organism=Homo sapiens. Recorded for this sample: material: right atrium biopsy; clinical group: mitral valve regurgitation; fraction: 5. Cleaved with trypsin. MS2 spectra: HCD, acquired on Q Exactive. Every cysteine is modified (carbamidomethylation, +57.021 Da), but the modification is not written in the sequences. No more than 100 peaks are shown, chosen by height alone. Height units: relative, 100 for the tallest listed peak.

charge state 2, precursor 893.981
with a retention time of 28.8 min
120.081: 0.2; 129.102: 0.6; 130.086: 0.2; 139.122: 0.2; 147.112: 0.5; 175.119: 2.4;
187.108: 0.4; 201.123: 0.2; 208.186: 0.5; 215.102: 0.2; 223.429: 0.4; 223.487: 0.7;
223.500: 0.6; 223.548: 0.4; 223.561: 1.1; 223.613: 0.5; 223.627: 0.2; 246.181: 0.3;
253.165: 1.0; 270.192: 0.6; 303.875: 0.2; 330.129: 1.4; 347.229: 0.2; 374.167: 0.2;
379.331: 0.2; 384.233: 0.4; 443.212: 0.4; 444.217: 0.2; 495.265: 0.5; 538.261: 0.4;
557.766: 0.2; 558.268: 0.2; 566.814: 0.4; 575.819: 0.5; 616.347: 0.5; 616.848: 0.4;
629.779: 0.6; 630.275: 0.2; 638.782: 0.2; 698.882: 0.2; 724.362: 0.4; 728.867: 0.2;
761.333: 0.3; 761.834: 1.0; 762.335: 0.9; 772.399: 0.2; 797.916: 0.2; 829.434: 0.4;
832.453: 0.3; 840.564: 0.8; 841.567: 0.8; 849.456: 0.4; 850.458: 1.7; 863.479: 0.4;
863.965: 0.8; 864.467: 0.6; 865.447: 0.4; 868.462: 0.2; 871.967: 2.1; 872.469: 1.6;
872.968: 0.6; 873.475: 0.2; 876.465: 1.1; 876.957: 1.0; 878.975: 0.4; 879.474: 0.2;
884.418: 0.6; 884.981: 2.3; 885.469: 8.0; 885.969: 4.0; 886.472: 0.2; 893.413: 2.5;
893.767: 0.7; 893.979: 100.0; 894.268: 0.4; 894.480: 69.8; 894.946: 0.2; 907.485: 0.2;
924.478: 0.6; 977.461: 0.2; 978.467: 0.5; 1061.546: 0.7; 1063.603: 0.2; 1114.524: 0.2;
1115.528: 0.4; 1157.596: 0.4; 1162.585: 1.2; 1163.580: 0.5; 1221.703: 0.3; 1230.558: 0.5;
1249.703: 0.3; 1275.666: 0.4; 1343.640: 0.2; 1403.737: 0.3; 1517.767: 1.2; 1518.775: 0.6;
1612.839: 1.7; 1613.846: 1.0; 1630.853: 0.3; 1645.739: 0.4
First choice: LRNQITHTVSVFSER
Certainty: firm, 99%
Modified residues: none
Chemical formula: C77H127N25O24
Monoisotopic mass: 1785.9486 Da
Cleavages seen: 11 of 14
From protein: Collagen alpha-6(VI) chain (COL6A6, A6NMZ7)
Protein positions: 407-421
Species: Homo sapiens
Observed mass: 1785.947 Da
Residues the ladder does not order: L1-R2, T8-V9, S13-E14
Fragment ions: 120.081 imm(F), 175.119 y1, 187.108 int. VS, 201.123 int. TV, 253.165 b2-NH3, 270.192 b2, 374.167 y3-NH3, 384.233 b3, 495.265 b4-NH3, 538.261 y4, 566.814 b10-H2O++, 575.819 b10++, 616.347 b11-H2O++, 616.848 b11-H2O++ 13C, 698.882 b12++, 724.362 y6, 797.916 b14-H2O++, 863.479 b7, 884.981 precursor-H2O++, 885.469 precursor-NH3++, 885.969 precursor-NH3++ 13C, 886.472 precursor-NH3++ 13C2, 893.979 precursor++, 894.480 precursor++ 13C, 924.478 y8, 1061.546 y9, 1063.603 b9, 1162.585 y10, 1163.580 y10 13C, 1221.703 a11, 1249.703 b11, 1275.666 y11, 1403.737 y12, 1517.767 y13, 1518.775 y13 13C, 1612.839 b14, 1613.846 b14 13C